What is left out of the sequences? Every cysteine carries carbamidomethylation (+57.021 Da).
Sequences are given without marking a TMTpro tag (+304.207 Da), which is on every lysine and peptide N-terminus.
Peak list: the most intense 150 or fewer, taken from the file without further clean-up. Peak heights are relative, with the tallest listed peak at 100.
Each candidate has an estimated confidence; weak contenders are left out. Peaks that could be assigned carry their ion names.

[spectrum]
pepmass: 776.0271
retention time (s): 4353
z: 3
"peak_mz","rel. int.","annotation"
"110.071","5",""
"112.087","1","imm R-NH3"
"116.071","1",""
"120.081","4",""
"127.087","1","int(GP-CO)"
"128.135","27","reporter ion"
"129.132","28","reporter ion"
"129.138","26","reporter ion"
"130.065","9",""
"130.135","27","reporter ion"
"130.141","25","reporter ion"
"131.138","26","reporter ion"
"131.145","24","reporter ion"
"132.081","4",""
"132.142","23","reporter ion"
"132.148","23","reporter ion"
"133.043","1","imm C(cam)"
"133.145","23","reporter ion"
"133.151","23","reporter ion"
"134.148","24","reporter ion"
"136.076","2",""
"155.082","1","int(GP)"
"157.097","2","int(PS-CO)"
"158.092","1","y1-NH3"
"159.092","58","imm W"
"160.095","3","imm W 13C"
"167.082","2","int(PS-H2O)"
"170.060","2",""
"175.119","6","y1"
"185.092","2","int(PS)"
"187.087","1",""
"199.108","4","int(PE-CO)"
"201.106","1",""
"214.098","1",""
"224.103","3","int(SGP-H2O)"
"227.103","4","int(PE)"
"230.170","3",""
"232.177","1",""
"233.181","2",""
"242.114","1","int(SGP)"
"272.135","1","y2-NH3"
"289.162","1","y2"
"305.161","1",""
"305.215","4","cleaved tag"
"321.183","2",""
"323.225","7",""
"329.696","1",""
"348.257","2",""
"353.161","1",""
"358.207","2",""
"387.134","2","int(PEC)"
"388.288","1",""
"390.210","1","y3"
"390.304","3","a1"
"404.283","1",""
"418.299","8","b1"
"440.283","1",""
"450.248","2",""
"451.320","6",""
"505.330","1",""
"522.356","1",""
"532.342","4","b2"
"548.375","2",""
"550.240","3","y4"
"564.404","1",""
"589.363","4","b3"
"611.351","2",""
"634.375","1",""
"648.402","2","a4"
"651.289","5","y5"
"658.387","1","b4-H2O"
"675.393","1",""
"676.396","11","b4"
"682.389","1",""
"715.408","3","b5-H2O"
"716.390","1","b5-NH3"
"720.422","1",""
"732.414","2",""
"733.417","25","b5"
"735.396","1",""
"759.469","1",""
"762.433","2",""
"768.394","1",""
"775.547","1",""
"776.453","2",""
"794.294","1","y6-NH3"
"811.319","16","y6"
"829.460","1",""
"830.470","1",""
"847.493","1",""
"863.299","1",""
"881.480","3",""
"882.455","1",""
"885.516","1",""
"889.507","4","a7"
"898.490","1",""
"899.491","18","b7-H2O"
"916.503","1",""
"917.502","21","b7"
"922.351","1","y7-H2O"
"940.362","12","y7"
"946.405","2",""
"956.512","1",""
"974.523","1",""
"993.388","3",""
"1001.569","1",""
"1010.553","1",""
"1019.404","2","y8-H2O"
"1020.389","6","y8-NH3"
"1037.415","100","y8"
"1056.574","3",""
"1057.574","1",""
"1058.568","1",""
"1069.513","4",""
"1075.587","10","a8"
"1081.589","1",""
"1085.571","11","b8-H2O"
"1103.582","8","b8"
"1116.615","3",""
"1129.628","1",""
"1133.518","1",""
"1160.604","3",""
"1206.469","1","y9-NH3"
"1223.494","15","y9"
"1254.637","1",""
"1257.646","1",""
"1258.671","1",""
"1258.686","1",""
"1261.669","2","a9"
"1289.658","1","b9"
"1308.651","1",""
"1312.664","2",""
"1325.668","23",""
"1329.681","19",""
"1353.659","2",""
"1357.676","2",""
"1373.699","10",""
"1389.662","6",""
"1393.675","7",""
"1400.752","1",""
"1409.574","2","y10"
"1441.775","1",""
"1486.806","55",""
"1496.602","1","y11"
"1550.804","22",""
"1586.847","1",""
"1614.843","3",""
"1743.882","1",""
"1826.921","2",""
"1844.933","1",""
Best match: LNGSGPSWWPECTCTNR
Chance of being right: 99%
PTMs: only the fixed ones | Formula: C93[13C]7H149N27[15N]2O31S2 | Theoretical neutral mass: 2325.0591 Da | Error: +0.1 ppm | Cleavages seen: 16 of 16 | Source protein: Disks large homolog 3 (Dlg3, Q62936) | Position in protein: 98-114 | Protein's organism: Rattus norvegicus | Measured neutral mass: 2325.059 Da

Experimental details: The analysed material came from Rattus norvegicus. Recorded for this sample: material: hippocampus; time: aged (70 weeks old at start); tmt mix: ethanol gavage and water gavage rats; fraction: 7. Digestion of the proteins employed trypsin. Mass spectrometer used: Q Exactive HF.